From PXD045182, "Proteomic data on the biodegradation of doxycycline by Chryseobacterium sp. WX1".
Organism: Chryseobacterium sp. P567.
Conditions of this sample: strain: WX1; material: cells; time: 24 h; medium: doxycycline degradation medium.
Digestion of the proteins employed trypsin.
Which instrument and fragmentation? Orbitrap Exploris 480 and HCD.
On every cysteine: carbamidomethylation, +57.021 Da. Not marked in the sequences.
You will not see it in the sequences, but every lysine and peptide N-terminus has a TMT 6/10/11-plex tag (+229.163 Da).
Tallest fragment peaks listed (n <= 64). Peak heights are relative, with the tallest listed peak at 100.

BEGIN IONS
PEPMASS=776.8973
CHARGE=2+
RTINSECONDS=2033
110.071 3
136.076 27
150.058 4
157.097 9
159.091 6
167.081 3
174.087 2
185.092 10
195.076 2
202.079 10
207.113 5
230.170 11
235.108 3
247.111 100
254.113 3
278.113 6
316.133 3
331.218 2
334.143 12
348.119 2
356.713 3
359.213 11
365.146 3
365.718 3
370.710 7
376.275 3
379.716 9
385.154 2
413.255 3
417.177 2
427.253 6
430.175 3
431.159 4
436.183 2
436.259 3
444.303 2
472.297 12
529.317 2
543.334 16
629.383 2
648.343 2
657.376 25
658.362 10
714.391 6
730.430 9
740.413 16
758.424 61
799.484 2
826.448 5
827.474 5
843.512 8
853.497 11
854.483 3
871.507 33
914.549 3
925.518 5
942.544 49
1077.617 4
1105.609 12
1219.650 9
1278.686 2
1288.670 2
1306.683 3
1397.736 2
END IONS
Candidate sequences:
1. ELANTIAYNSPM, 0.99
PTMs: only the fixed ones
Theoretical neutral mass: 1551.7806 Da
Precursor error: -0.3 ppm
Intensity explained: 83%
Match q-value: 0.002
Protein match: Enoyl-CoA hydratase (EU348_13070, A0A411DNW8)
Residues: 195-206
Observed mass: 1551.780 Da
Termini: one end was not made by the enzyme
Assigned peaks:
247.11: y2
758.42: b5
942.54: b7
871.51: b6
136.08: imm(Y)
657.38: b4
740.41: b5-H2O
543.33: b3
472.30: b2
334.14: y3
1105.61: b8
853.50: b6-H2O
359.21: b1
230.17: cleaved tag
185.09: int. SP
1219.65: b9
730.43: a5
157.10: int. SP-CO
843.51: a6
278.11: int. YN
925.52: b7-NH3
207.11: int. AY-CO
431.16: y4-NH3
1077.62: a8
150.06: y1
365.15: int. YNS
316.13: y3-H2O
854.48: b6-NH3
430.18: y4-H2O
235.11: int. AY
167.08: int. SP-H2O
914.55: a7
1306.68: b10
444.30: a2
629.38: a4
436.18: int. AYNS
331.22: a1
1278.69: a10
1288.67: b10-H2O